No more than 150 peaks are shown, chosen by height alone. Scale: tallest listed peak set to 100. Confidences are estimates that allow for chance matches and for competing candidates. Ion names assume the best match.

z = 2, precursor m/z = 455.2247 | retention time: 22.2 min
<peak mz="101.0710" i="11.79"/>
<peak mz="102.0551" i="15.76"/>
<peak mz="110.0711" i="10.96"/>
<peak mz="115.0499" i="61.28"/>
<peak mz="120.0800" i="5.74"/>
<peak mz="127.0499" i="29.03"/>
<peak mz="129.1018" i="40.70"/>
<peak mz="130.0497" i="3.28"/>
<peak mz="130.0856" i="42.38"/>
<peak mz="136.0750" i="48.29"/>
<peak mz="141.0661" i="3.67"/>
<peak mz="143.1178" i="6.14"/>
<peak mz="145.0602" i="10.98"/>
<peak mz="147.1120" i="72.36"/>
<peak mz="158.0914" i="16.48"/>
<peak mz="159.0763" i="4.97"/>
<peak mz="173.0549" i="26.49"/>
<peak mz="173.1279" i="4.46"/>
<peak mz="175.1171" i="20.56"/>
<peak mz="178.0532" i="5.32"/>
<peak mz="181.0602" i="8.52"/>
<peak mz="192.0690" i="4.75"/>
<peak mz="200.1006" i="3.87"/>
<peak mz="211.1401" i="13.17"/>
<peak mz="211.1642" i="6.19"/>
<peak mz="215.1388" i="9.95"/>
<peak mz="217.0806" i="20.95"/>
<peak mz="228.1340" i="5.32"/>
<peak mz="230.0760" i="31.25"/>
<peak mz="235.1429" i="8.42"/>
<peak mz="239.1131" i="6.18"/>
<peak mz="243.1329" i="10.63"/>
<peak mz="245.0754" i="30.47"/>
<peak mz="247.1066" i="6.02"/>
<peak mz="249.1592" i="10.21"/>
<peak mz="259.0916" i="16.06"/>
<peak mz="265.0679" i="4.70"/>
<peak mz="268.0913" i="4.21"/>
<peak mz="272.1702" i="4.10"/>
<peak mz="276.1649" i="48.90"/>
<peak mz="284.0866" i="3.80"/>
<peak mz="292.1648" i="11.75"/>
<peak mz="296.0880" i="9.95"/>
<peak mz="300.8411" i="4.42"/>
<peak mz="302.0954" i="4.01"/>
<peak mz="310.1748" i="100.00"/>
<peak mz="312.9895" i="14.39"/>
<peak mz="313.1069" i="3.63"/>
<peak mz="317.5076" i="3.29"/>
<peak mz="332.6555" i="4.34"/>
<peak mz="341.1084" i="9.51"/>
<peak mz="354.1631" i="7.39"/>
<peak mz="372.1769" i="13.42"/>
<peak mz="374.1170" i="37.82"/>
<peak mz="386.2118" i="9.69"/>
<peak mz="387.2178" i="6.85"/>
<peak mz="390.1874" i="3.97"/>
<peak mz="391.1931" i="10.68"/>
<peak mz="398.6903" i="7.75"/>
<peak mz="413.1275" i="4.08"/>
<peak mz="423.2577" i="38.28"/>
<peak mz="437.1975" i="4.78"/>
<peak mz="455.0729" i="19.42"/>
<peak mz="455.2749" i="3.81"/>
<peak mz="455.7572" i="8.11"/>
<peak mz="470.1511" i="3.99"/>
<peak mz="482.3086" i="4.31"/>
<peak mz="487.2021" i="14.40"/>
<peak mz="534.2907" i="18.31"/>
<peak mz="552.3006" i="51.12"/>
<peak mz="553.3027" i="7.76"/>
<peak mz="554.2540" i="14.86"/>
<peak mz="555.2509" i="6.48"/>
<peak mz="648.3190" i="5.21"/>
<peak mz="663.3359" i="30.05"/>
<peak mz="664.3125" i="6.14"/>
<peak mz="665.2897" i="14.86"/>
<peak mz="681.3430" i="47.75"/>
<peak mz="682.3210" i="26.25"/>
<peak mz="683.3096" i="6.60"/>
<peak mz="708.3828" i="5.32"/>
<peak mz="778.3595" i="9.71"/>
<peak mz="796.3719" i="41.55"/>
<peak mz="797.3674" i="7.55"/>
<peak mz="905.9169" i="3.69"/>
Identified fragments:
101.0710,immonium Q
115.0499,b2
136.0750,immonium Y
158.0914,y1-NH3
175.1171,y1
228.1340,b3
276.1649,y2
332.6555,y5-H2O^2+
391.1931,y3
554.2540,y4
664.3125,y5-H2O
665.2897,y5-NH3
682.3210,y5
778.3595,y6-NH3
Top hit: GGLQYDTR (99%)
Modified residues: none
Chemical formula: C38H60N12O14
Mass error: -0.4 ppm
Share of listed intensity explained: 22%
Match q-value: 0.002
Observed mass: 908.435 Da
Another precursor seems to contribute: GGDEELYK [z=2] - y1 147.1120, b3 230.0760, y2 310.1748, y3 423.2577, y4 552.3006, y5 681.3430, y6 796.3719

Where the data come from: Peptides were generated by digestion with trypsin. Instrument for these spectra: Q Exactive HF.